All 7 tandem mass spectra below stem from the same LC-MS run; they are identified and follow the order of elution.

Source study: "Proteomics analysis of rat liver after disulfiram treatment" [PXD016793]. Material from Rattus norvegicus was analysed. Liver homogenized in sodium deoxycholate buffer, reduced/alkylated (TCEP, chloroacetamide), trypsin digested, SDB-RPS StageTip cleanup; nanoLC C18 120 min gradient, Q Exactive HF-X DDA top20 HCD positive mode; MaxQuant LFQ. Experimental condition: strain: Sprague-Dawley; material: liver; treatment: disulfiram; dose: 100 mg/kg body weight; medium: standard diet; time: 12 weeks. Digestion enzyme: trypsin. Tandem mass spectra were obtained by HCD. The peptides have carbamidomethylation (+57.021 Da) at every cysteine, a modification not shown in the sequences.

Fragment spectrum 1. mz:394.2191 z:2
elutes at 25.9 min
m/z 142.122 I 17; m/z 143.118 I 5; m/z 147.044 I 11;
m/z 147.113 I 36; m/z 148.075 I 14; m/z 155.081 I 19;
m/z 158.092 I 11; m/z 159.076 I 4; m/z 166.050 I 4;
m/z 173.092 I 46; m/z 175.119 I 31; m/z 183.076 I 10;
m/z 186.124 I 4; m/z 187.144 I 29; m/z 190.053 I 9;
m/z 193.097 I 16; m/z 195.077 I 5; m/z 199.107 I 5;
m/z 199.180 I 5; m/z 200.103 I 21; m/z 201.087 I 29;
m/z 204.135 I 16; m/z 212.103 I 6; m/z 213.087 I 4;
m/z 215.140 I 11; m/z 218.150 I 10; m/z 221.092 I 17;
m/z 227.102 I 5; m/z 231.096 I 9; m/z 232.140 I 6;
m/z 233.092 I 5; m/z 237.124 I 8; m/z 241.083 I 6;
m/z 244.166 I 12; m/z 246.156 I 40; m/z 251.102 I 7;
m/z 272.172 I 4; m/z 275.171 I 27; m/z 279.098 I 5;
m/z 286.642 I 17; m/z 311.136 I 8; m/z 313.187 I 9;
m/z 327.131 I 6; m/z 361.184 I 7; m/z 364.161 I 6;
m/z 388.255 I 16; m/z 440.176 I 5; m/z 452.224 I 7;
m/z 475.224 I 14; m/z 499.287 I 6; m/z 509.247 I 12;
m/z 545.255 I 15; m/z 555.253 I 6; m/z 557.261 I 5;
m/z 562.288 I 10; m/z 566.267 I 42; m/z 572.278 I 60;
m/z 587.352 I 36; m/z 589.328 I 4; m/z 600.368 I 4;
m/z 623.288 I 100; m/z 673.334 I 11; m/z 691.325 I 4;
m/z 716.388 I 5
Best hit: AEAQIAGK, 0.99
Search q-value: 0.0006 | Order taken from the database: A3-Q4
Labelled peaks:
m/z 173.092: a(2)
m/z 587.352: y(6)
m/z 147.113: y(1)
m/z 201.087: b(2)
m/z 275.171: y(3)
m/z 388.255: y(4)
m/z 204.135: y(2)
m/z 183.076: b(2)-H2O
m/z 313.187: internal AQI
m/z 499.287: y(5)-NH3
m/z 716.388: y(7)
m/z 186.124: y(2)-H2O

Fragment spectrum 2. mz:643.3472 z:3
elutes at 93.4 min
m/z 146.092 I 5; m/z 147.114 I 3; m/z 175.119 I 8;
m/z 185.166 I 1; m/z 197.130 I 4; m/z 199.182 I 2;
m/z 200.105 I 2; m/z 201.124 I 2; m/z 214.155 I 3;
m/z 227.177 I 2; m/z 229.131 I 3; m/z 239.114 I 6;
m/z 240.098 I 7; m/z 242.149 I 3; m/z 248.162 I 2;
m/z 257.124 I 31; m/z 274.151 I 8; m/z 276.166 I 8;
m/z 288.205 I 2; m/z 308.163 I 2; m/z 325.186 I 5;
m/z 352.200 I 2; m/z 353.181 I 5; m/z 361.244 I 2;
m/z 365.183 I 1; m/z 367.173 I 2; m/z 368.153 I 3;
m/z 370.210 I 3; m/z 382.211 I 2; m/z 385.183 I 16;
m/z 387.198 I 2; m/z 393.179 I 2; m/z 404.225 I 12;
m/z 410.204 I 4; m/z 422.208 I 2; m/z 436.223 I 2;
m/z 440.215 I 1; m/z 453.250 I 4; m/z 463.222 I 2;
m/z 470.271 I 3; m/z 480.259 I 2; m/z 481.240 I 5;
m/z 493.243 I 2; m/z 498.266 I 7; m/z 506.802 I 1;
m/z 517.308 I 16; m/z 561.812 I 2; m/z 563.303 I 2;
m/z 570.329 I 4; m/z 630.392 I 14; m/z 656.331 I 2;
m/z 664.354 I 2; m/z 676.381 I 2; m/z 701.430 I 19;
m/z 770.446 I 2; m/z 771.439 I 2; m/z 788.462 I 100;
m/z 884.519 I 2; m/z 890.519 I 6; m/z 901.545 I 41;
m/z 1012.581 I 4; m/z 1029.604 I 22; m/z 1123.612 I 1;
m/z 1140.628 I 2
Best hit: KNGGLGHM[Oxidation]NITLLSDLTK, 0.90
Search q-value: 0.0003 | Source protein: Thioredoxin-dependent peroxide reductase, mitochondrial (Prdx3, Q9Z0V6) | Organism: Rattus norvegicus | Order taken from the database: K1-L5, G6-H7, M8-N9, T11-L12, S14-D15
Labelled peaks:
m/z 890.519: y(8)
m/z 453.250: b(5)-NH3
m/z 147.114: y(1)
m/z 470.271: b(5)
m/z 248.162: y(2)
m/z 563.303: y(5)
m/z 463.222: b(9) 2+
m/z 676.381: y(6)
m/z 664.354: b(7)
m/z 361.244: y(3)
Further peaks fit a co-eluting peptide: GAQQISALLQTR [z=2] - y(1) 175.119, b(3) 257.124, y(2) 276.166, b(4) 385.183, y(3) 404.225, b(5) 498.266, y(4) 517.308, y(5) 630.392, y(6) 701.430, y(7) 788.462, y(8) 901.545, y(9) 1029.604

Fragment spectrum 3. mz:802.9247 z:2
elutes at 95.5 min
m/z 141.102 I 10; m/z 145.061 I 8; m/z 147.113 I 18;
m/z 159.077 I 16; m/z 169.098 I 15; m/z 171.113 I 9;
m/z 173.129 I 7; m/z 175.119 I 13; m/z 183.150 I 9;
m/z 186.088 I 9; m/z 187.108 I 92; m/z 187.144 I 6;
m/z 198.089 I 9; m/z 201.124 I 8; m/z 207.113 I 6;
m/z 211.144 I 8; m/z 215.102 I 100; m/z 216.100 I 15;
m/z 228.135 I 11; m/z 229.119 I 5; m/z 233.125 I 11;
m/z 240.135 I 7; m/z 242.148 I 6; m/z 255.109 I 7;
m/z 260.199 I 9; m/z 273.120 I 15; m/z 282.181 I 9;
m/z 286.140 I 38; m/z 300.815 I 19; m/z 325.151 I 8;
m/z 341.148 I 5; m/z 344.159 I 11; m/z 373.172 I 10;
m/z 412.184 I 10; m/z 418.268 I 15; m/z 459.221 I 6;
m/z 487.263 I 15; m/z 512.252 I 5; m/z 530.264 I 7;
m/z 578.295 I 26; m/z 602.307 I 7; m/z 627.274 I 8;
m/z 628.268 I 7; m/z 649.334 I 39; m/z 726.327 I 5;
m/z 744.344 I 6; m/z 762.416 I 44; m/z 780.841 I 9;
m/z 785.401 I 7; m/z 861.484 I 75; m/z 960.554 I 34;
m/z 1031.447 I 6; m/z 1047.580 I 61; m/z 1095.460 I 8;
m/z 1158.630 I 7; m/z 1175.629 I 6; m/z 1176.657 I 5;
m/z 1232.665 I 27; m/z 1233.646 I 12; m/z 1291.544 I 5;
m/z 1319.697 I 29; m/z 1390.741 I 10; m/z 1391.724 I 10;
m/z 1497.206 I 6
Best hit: DVASGQSVVLACSALK, 0.90
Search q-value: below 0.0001 | Source protein: Probable gluconokinase (Idnk, Q32PY9) | Organism: Rattus norvegicus | Order taken from the database: D1-V2, S13-A14
Labelled peaks:
m/z 215.102: b(2)
m/z 187.108: a(2)
m/z 861.484: y(8)
m/z 1047.580: y(10)
m/z 762.416: y(7)
m/z 649.334: y(6)
m/z 286.140: b(3)
m/z 960.554: y(9)
m/z 1319.697: y(13)
m/z 1232.665: y(12)
m/z 578.295: y(5)
m/z 147.113: y(1)
m/z 159.077: internal AS
m/z 418.268: y(4)
m/z 273.120: internal SGQ
m/z 1390.741: y(14)
m/z 373.172: b(4)
m/z 412.184: b(5)-H2O
m/z 186.088: internal GQ
m/z 260.199: y(2)
m/z 171.113: internal VA
m/z 145.061: internal SG
m/z 627.274: b(7)-H2O
m/z 255.109: internal SGQ-H2O
m/z 1158.630: y(11)-NH3
m/z 628.268: b(7)-NH3
m/z 1175.629: y(11)
m/z 744.344: b(8)

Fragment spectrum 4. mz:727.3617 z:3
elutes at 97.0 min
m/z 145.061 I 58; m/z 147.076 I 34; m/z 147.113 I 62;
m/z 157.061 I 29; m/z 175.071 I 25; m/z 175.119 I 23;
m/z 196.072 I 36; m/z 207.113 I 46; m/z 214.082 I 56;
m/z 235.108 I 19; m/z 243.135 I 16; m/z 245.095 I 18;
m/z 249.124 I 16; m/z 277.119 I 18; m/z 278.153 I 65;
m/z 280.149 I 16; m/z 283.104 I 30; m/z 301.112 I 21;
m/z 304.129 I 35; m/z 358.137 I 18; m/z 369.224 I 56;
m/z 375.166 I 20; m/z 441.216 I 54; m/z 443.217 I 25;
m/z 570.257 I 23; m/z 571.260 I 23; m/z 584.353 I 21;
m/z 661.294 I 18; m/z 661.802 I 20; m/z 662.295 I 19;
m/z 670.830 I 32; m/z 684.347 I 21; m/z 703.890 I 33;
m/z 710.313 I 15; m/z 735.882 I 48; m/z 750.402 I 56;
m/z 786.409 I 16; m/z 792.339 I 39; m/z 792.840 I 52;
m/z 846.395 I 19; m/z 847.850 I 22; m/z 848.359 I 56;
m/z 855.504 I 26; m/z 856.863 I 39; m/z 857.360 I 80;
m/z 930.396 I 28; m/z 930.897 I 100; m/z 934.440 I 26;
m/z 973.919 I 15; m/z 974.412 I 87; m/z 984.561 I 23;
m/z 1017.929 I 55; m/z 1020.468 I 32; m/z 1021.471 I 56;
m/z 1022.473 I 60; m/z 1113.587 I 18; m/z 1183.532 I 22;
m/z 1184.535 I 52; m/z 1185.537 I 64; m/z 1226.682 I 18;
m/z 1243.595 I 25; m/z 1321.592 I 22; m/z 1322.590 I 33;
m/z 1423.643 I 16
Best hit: NPYSFTPM[Oxidation]LEEGTLSKPPR, 0.90
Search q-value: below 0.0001 | Source protein: Pyridine nucleotide-disulfide oxidoreductase domain-containing protein 2 (Pyroxd2, Q68FT3) | Organism: Rattus norvegicus | Order taken from the database: N1-Y3, S4-F5, P7-M8, G12-L14, S15-K16
Labelled peaks:
m/z 369.224: y(3)
m/z 735.882: y(13) 2+
m/z 703.890: y(13)-CH4SO 2+
m/z 855.504: y(8)
m/z 175.119: y(1)
m/z 584.353: y(5)
m/z 375.166: b(3)
m/z 358.137: b(3)-NH3
m/z 1113.587: y(10)
m/z 1226.682: y(11)
m/z 786.409: y(14) 2+
m/z 710.313: b(6)

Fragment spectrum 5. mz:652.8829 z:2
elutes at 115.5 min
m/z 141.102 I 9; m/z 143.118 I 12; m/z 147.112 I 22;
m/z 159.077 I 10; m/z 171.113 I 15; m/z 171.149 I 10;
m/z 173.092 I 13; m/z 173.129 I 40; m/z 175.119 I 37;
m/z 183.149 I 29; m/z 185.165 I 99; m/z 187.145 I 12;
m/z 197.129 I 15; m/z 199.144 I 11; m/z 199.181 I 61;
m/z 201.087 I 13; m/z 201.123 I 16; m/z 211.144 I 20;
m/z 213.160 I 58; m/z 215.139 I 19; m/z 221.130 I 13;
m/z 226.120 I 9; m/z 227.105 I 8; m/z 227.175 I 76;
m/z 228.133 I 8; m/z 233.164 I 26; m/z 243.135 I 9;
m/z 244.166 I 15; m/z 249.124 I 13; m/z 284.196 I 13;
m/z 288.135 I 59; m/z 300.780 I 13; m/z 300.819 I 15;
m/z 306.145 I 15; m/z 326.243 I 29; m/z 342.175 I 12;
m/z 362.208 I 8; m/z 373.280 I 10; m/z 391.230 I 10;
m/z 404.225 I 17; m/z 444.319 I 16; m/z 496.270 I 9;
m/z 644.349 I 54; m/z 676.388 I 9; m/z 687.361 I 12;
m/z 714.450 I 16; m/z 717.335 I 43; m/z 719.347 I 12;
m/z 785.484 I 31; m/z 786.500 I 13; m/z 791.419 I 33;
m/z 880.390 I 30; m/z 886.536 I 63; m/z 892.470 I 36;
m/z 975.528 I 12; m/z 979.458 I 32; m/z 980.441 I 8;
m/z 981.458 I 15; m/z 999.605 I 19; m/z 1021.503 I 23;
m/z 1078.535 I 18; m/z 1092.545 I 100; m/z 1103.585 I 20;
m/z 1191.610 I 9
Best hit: ASFITANGVALLK, 0.99
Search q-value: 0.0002 | Order taken from the database: A1-S2, N7-V9
Labelled peaks:
m/z 886.536: y(9)
m/z 288.135: b(3)-H2O
m/z 785.484: y(8)
m/z 147.112: y(1)
m/z 999.605: y(10)
m/z 714.450: y(7)
m/z 444.319: y(4)
m/z 306.145: b(3)
m/z 159.077: b(2)
m/z 373.280: y(3)

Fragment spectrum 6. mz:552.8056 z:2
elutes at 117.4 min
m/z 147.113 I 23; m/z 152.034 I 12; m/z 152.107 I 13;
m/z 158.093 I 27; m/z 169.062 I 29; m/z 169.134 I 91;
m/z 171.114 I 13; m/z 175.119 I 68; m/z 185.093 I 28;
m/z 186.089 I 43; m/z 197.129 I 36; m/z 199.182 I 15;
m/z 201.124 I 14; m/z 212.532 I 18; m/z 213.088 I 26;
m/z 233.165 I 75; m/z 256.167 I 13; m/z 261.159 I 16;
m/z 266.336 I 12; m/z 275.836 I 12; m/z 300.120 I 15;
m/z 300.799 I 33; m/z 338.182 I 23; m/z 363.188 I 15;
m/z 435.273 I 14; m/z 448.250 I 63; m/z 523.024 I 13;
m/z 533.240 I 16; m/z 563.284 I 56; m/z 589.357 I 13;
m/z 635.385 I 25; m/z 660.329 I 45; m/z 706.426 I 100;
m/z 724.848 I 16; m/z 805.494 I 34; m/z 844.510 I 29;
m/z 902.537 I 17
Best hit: SDPVASLIFR, 0.99
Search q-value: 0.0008 | Source protein: Dysferlin (Dysf, A0A0G2K7B6) | Organism: Rattus norvegicus | Order taken from the database: S1-D2, S6-L7, I8-F9
Labelled peaks:
m/z 706.426: y(6)
m/z 175.119: y(1)
m/z 805.494: y(7)
m/z 158.093: y(1)-NH3
m/z 635.385: y(5)
m/z 902.537: y(8)
m/z 300.120: b(3)
m/z 435.273: y(3)

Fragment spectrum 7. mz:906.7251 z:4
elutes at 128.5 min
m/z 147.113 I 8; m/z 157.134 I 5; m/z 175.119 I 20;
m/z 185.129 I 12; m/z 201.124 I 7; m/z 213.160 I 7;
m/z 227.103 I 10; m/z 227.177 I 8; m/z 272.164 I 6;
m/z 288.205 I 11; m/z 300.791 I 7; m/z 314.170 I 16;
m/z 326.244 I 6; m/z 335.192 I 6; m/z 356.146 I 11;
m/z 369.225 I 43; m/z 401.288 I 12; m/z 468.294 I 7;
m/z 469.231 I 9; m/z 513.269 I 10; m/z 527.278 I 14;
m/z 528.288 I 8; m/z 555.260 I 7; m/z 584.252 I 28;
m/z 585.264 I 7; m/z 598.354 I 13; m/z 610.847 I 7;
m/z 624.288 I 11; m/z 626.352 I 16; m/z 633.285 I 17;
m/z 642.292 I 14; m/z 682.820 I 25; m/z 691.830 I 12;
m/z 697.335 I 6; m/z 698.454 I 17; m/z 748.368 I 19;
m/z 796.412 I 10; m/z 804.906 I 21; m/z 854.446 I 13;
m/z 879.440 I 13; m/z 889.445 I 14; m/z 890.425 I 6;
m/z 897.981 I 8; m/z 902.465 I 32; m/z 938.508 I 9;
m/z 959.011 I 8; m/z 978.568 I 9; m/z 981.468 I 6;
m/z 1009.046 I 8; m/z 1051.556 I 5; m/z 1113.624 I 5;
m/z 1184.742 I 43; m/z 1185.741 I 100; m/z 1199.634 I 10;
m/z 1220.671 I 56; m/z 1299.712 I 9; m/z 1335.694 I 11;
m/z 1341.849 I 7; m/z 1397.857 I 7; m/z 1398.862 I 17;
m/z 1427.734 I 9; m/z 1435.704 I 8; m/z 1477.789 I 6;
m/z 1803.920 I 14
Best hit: HYASHTGGAVGASSVLLVLPEELDPEAVNNKVPPR, 0.90
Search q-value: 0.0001 | Source protein: Serine beta-lactamase-like protein LACTB, mitochondrial (Lactb, D3ZFJ6) | Organism: Rattus norvegicus | Order taken from the database: H1-G8, A9-V10, G11-A12, P20-L23, P25-K31
Labelled peaks:
m/z 1220.671: y(11)
m/z 369.225: y(3)
m/z 902.465: y(16) 2+
m/z 584.252: internal PEELD
m/z 682.820: b(15)-H2O 2+
m/z 804.906: b(17) 2+
m/z 175.119: y(1)
m/z 748.368: b(16) 2+
m/z 633.285: b(14)-H2O 2+
m/z 642.292: b(14) 2+
m/z 1803.920: y(16)
m/z 854.446: b(18) 2+
m/z 691.830: b(15) 2+
m/z 356.146: internal PEE
m/z 1335.694: y(12)
m/z 469.231: internal LPEE
m/z 938.508: y(27) 3+
m/z 959.011: y(17) 2+
m/z 610.847: y(11) 2+
m/z 468.294: y(4)
m/z 555.260: b(12) 2+
m/z 326.244: internal VLL
m/z 981.468: b(10)
Further peaks fit a co-eluting peptide: IAEVGGVPYLLPLVNKK [z=2] - y(1) 147.113, b(2) 185.129, b(3) 314.170, b(7) 626.352, y(6) 698.454, y(10) 1184.742, y(13) 1397.857